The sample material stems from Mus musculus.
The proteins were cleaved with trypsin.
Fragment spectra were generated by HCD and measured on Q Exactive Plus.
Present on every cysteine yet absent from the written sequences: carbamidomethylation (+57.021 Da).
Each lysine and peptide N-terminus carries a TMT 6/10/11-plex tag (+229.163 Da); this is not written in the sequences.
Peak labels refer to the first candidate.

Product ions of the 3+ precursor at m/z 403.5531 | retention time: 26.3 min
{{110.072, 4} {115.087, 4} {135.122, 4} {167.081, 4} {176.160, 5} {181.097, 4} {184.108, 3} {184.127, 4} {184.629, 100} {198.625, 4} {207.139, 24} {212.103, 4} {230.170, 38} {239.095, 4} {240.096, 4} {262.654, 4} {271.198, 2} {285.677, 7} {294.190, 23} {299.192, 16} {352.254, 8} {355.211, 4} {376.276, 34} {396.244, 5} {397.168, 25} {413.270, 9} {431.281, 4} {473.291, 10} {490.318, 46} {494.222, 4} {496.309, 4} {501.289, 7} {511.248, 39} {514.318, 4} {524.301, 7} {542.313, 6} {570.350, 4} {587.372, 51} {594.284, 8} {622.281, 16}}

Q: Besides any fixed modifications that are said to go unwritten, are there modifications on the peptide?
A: Yes, as follows: phosphorylation on T1.

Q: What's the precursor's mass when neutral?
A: With 1.00728 as the proton mass, (m/z − 1.00728) × 3 = 1207.637 Da.

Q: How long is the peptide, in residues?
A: The peptide is 7 residues long.

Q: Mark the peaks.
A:
y1 +K	376.28
y3 +GG	490.32
y4 +P	587.37
y4++	294.19
b3 +T(ph)NP	622.28
y3-NH3	473.29
y4-NH3	570.35
y4-NH3++	285.68
b3-H3PO4	524.30
a3	594.28
int PGG	212.10
intact tag	230.17

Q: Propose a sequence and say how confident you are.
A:
* T(ph)NPPGGK (0.85)

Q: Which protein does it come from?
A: Jupiter microtubule associated homolog 2 (Jpt2, Q6PGH2), residues 61 to 67; the same sequence is also encoded elsewhere (other genes: 1).

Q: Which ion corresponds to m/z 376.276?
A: The peak at m/z 376.276 is the ion y1, which here means the last residue (K), charge 1+.